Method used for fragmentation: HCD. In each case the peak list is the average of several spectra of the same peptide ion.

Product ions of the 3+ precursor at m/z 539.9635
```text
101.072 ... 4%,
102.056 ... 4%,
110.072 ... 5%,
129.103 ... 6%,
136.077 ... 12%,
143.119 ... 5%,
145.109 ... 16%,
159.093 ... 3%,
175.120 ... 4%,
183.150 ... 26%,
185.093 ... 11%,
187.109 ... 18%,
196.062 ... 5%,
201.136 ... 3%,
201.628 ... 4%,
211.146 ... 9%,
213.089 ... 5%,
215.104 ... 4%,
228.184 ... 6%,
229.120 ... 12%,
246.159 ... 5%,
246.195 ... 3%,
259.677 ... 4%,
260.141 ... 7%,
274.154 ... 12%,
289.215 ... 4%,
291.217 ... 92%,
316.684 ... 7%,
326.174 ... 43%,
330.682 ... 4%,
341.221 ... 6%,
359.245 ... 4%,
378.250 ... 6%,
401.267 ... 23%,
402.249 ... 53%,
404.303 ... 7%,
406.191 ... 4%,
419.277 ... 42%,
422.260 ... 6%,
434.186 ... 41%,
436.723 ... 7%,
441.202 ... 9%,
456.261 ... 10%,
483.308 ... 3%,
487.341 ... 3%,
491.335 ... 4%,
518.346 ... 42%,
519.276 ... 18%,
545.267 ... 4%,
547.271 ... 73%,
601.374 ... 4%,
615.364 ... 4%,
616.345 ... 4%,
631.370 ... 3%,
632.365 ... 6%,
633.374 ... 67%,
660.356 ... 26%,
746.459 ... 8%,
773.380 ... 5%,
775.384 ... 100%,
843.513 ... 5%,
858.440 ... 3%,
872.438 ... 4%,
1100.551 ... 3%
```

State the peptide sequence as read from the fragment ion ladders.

The precursor has m/z 539.9635 and charge 3+, which gives a neutral mass of 1616.869 Da.

y-ion ladder, read starting at the C-terminus, from H2O plus a proton (19.018):
y1 291.217: +272.199 = K(+144.10)
y2 419.277: +128.060 = Q
y3 518.346: +99.069 = V
y4 633.374: +115.028 = D
y5 746.459: +113.085 = L/I
y6 843.513: +97.054 = P
End of the y ladder to MH+: 774.36 = a gap of unknown composition

b ions read from the N-terminal end; the starting point is a proton (1.007):
b1 274.154: +273.147 = E with the terminal +144.10
b(n) 434.186: +160.032 = a mass that would fit C + G
b(n) 547.271: +113.085 = L/I
b(n) 660.356: +113.085 = L/I
b(n) 775.384: +115.028 = D
b(n) 872.438: +97.054 = P
b(n) 1100.551: +228.113 = a mass that would fit D + L/I, or E + V, or M + P
From the end of the b ladder to the whole peptide (MH+, less water): 499.31 = a gap of unknown composition

These singly charged ions give only part of the sequence: [+144.1021]-E[160.032 Da]LLDPLDVQK[+144.1021]. Any L could be I.

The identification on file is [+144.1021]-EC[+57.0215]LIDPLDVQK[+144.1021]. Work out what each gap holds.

The gap of 160.032 is C[+57.0215], calculated 160.031.
Peptide mass: 1616.869 Da (calculated).

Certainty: 0.99
Peak identities: 101.072 -> Imm-Q | 102.056 -> Imm-E | 145.109 -> cleaved tag | 183.150 -> int. PL-CO | 185.093 -> int. DP-CO | 187.109 -> int. DV-CO | 201.628 -> y(2)-NH3^2 | 211.146 -> int. PL | 213.089 -> int. DP | 215.104 -> int. DV | 229.120 -> int. ID | 246.159 -> a(1) | 259.677 -> y(3)^2 | 274.154 -> b(1) | 291.217 -> y(1) | 326.174 -> int. IDP | 401.267 -> y(2)-H2O | 402.249 -> y(2)-NH3 | 406.191 -> a(2) | 419.277 -> y(2) | 422.260 -> y(6)^2 | 434.186 -> b(2) | 441.202 -> int. DPLD | 518.346 -> y(3) | 519.276 -> a(3) | 547.271 -> b(3) | 615.364 -> y(4)-H2O | 616.345 -> y(4)-NH3 | 632.365 -> a(4) | 633.374 -> y(4) | 660.356 -> b(4) | 746.459 -> y(5) | 775.384 -> b(5) | 843.513 -> y(6) | 872.438 -> b(6) | 1100.551 -> b(8)